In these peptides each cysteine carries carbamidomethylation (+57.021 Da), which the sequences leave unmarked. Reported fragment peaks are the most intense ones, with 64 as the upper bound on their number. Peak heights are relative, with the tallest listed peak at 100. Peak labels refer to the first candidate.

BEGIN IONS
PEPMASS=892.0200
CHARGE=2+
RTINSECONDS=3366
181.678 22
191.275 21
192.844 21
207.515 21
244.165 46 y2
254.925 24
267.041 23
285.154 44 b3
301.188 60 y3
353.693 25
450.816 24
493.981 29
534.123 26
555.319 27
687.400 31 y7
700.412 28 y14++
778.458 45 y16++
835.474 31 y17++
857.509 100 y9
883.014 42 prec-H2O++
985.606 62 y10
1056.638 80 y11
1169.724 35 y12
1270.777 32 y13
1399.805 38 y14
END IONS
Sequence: LNGVETLAKAVATTLGPK
Certainty: almost certain, 99%
Other contenders: nothing close
Mods: none; Formula: C79H139N21O25; Calculated mass: 1782.0251 Da; Precursor error: +0.2 ppm; Explained intensity: 72%; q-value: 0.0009; Protein match: Mitochondrial heat shock protein 60-like protein (CTHT_0006080, G0RYB3); Position in protein: 43-60; Species: Chaetomium thermophilum

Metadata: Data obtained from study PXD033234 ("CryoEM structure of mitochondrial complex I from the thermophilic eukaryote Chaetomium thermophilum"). The sample under study is from Thermochaetoides thermophila. Experimental condition: material: purified mitochondrial complex I. The sample was digested using trypsin. Fragmentation was carried out by HCD, with Orbitrap Fusion Lumos as the instrument.